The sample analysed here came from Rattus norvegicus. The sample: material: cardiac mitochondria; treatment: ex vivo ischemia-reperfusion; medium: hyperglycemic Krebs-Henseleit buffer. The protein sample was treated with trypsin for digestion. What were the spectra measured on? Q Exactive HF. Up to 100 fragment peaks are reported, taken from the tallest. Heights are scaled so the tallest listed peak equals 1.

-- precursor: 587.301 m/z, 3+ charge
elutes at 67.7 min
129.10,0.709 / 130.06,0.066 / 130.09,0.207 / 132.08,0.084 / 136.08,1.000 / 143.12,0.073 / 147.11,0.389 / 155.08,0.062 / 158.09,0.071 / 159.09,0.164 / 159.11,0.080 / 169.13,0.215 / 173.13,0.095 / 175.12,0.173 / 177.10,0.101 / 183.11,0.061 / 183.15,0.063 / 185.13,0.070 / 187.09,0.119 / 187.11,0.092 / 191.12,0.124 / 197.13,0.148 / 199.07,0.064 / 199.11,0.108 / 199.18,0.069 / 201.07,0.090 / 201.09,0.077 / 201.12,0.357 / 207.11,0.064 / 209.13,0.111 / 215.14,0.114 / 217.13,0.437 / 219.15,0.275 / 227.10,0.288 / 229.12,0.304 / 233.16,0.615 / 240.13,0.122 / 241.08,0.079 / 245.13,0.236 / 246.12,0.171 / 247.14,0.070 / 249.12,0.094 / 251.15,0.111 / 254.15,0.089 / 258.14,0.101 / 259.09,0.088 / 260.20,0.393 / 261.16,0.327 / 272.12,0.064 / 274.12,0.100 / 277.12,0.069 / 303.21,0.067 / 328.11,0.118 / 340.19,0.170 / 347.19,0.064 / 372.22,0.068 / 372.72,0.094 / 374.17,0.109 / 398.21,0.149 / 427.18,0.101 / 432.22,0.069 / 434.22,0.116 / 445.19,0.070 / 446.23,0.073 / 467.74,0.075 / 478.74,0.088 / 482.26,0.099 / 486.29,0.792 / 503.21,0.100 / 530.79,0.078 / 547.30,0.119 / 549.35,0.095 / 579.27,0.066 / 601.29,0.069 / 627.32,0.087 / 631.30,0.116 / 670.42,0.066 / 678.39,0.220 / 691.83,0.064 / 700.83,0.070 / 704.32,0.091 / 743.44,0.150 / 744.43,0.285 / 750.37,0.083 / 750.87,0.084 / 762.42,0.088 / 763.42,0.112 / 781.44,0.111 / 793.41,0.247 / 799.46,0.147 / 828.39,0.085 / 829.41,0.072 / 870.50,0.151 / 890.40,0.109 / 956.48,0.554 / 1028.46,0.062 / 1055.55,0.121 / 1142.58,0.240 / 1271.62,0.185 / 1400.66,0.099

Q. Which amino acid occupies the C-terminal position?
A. Residue: lysine (K).

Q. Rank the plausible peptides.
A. IFVEESVYDEFVRK, 0.99

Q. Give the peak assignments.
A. y_1-H2O = 129.10 | y_1-NH3 = 130.09 | immonium Y = 136.08 | y_1 = 147.11 | a_2 = 233.16 | b_2 = 261.16 | y_2 = 303.21 | internal VEES = 445.19 | y_7^2 = 478.74 | y_4 = 549.35 | y_5 = 678.39 | y_11-H2O^2 = 691.83 | y_11^2 = 700.83 | y_12^2 = 750.37 | y_12^2 M+1 = 750.87 | y_6 = 793.41 | y_7 = 956.48 | y_8 = 1055.55 | y_9 = 1142.58 | y_10 = 1271.62 | y_11 = 1400.66
Likely co-fragmented peptide: IHFPLATYAPVISAEK/3 at m/z 586.33, with b_2 = 251.15 | y_3 = 347.19 | b_3 = 398.21 | y_4 = 434.22 | y_5 = 547.30